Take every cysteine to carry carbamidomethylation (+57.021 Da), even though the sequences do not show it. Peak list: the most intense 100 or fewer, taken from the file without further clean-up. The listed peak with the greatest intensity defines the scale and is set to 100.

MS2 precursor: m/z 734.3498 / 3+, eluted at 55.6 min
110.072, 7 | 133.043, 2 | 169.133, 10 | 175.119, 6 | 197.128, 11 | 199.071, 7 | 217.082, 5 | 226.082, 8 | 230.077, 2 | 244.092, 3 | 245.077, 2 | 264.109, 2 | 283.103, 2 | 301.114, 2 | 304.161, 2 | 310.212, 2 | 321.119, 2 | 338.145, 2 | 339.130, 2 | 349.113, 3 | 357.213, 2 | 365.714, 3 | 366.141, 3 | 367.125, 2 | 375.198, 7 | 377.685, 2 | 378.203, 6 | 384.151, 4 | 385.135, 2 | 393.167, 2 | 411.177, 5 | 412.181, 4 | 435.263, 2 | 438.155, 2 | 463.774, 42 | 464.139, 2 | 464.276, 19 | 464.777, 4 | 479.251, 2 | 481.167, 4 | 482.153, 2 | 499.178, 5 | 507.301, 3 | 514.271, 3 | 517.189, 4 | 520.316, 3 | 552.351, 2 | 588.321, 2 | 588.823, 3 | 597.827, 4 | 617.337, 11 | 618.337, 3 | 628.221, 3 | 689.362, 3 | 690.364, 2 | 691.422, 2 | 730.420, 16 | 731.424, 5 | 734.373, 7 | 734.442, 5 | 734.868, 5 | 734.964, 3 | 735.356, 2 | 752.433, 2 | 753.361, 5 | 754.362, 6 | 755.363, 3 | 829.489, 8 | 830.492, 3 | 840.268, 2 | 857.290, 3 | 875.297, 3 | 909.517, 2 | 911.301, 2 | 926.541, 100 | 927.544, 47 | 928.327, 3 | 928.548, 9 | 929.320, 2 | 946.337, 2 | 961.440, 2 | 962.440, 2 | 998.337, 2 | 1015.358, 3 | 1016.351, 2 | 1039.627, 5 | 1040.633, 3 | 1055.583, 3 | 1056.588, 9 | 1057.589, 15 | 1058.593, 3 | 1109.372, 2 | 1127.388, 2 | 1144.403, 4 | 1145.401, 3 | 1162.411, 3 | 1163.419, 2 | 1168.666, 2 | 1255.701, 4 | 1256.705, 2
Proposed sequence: ENGTDENDASEIPVIK[GG]AER
Posterior probability: 0.99
Alternative assignments: n/a
Share of listed intensity explained: 71%; Backbone bonds with an ion: 14 of 18; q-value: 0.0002; Source protein: Multidrug resistance-associated abc transporter (A0A0F7SL25); Protein positions: 1434-1452
Marked peaks: int PV-CO = 169.133; y1 = 175.119; int PV = 197.128; int TD-H2O = 199.071; int TD = 217.082; b2-H2O = 226.082; int ND = 230.077; b2 = 244.092; int DE = 245.077; b3-H2O = 283.103; b3 = 301.114; y2 = 304.161; int IPV = 310.212; y5++ = 365.714; y3 = 375.198; b4-H2O = 384.151; b4-NH3 = 385.135; y7++ = 463.774; y7++ iso1 = 464.276; y7++ iso2 = 464.777; b5-H2O = 499.178; b5 = 517.189; y8++ = 520.316; int PVIK[GG] = 552.351; y4 = 617.337; y4 iso1 = 618.337; b6-H2O = 628.221; y5 = 730.420; y5 iso1 = 731.424; int PVIK[GG]AE = 752.433; y6 = 829.489; y6 iso1 = 830.492; b8-H2O = 857.290; b8 = 875.297; y7-NH3 = 909.517; y7 = 926.541; y7 iso1 = 927.544; b9-H2O = 928.327; y7 iso2 = 928.548; b9 = 946.337; b10-H2O = 1015.358; y8 = 1039.627; y8 iso1 = 1040.633; b11-H2O = 1144.403; b11-H2O iso1 = 1145.401; b11 = 1162.411; b11 iso1 = 1163.419; y9 = 1168.666; y10 = 1255.701; y10 iso1 = 1256.705

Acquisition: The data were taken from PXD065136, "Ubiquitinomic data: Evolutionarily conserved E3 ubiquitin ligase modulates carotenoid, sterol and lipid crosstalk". Source species: Phaffia rhodozyma. Digestion was done with trypsin. Fragmentation by HCD; spectra measured on Q Exactive HF-X.